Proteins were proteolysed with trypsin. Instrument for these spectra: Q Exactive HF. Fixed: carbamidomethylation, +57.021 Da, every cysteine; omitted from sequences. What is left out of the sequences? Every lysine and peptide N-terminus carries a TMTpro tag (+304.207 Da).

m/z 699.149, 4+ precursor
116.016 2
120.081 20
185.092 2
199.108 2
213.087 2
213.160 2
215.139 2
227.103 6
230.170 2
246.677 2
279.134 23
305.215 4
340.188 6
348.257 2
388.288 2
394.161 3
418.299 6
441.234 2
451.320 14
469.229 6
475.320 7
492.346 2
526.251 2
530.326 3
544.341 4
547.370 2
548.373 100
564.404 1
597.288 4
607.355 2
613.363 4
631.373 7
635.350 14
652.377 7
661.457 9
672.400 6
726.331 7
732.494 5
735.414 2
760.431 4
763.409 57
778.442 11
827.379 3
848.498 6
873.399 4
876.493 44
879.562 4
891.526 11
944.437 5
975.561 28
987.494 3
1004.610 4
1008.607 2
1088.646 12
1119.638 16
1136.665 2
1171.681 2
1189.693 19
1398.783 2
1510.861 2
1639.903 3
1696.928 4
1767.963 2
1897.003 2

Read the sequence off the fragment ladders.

Precursor neutral mass is 2792.567 Da (m/z 699.149, charge state 4+).

Reading from the C-terminal end, the y series starts at water plus a proton (19.018):
y1 451.320: +432.302 = K(+304.21)
y2 548.373: +97.053 = P
y3 661.457: +113.084 = L/I
y4 732.494: +71.037 = A
y5 879.562: +147.068 = F
y6 1008.607: +129.045 = E
y(n) 1136.665: +128.058 = tentatively Q, or A + G, order unknown
Delta mass, final y ion to intact peptide (MH+): 1656.91 = a gap that this step does not resolve

For the b series, read from the N-terminus and start from a proton (1.007):
b1 418.299: +417.292 = L/I with the terminal +304.21
b2 475.320: +57.021 = G
b3 635.350: +160.030 = C(+57.02)
b4 763.409: +128.059 = Q
b5 876.493: +113.084 = L/I
b6 975.561: +99.068 = V
b7 1088.646: +113.085 = L/I
b8 1189.693: +101.047 = T

b 1189.693 plus y 1136.665 differs from the neutral mass plus two protons by 468.22 = a gap that this step does not resolve

Partial sequence: LGCQLVLT[468.22 Da][128.058 Da]EFALPK. Any L could be I.

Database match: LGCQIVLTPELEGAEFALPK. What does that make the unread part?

468.22: PELE, 468.222 by calculation
128.058: GA, 128.059 by calculation
Total: 2792.564 Da calculated, 2792.567 Da from the precursor.

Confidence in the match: secure
Peaks accounted for: 451.320 is y1 +K | 548.373 is y2 +P | 661.457 is y3 +L | 732.494 is y4 +A | 879.562 is y5 +F | 1008.607 is y6 +E | 1136.665 is y8 +GA | 418.299 is b1 +L | 475.320 is b2 +G | 635.350 is b3 +C | 763.409 is b4 +Q | 876.493 is b5 +I | 975.561 is b6 +V | 1088.646 is b7 +L | 1189.693 is b8 +T | 1119.638 is y8-NH3 | 1171.681 is b8-H2O | 1510.861 is b11-H2O | 1639.903 is b12-H2O | 1696.928 is b13-H2O | 1767.963 is b14-H2O | 1897.003 is b15-H2O | 607.355 is a3 | 735.414 is a4 | 848.498 is a5 | 199.108 is TP internal | 213.160 is IV internal | 215.139 is LT internal | 227.103 is PE internal | 340.188 is PEL internal | 441.234 is LTPE internal | 469.229 is PELE internal | 526.251 is PELEG internal | 597.288 is PELEGA internal | 120.081 is immonium F | 305.215 is whole tag